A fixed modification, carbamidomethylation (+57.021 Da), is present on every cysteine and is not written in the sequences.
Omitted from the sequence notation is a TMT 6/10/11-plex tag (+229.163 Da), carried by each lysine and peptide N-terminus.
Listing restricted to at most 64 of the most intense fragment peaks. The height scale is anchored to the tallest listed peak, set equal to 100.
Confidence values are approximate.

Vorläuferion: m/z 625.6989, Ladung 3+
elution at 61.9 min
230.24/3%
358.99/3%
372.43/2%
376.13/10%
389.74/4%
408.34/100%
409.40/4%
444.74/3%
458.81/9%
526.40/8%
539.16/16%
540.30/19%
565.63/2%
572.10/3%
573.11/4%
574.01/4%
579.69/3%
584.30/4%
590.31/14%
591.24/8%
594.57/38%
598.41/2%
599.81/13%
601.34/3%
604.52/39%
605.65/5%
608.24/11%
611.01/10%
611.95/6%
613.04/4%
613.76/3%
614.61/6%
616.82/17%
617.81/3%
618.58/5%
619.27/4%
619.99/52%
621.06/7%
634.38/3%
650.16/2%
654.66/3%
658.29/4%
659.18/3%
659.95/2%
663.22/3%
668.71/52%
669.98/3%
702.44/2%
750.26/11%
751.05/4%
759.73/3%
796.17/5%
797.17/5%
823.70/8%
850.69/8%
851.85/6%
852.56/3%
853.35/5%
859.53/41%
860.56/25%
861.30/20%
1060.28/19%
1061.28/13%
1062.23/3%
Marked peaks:
376.13: y1
539.16: y2
796.17: y4
1060.28: y6
408.34: b3^2
458.81: b4^2
540.30: b5^2
604.52: b6^2
668.71: b7^2
750.26: b8^2
619.99: precursor-H2O^3
1061.28: y6 iso1
Rank 1: KLDTYQEYK (prob. 0.99)
Modified residues: only the fixed ones | Formula: C78[13C]12H142N15[15N]3O24 | Calculated mass: 1874.0758 Da | Precursor error: -0.5 ppm | Organism: Mus musculus | Residues whose order the peaks leave open: K1-D3

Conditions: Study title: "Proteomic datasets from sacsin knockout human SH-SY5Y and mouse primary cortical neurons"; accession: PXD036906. This sample is of Mus musculus origin. The sample was digested using trypsin. Spectra were acquired by CID fragmentation. Fragments were measured at unit resolution, so match them within 0.5 m/z.